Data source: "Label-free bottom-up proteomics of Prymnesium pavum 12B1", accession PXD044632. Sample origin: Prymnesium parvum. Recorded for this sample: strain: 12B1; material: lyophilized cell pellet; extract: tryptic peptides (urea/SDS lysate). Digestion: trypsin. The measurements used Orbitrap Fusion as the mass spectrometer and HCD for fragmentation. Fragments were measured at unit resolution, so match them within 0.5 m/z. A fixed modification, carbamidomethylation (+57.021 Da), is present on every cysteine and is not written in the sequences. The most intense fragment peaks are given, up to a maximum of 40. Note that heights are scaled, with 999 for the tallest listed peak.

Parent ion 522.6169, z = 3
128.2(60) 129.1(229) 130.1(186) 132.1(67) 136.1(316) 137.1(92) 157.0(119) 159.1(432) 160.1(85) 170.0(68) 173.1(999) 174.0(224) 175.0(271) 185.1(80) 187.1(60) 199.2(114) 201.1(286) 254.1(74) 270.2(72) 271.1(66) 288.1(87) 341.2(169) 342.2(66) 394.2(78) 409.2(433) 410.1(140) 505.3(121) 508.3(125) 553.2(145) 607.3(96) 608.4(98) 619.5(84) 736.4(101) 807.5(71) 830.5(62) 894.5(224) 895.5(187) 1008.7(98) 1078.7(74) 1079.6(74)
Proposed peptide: TVWTALSAEVVPHR
How sure: 99%
Calculated monoisotopic mass: 1564.8362 Da; Error: -4.7 ppm; Backbone bonds with an ion: 10 of 13; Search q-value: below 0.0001; Measured neutral mass: 1564.829 Da; Order not shown by the fragments: T1-V2, A5-L6, P12-H13
Peaks accounted for: a_2 173.1 | y_3 409.2 | Imm-W 159.1 | b_2 201.1 | y_1 175.0 | y_8 894.5 | y_3 M+1 410.1 | y_4 508.3 | y_1-H2O or y_2²⁺ 157.0 | y_6 736.4 | y_5 607.3 | y_11³⁺ 394.2 | y_10 1078.7 | y_7 807.5 | b_8 830.5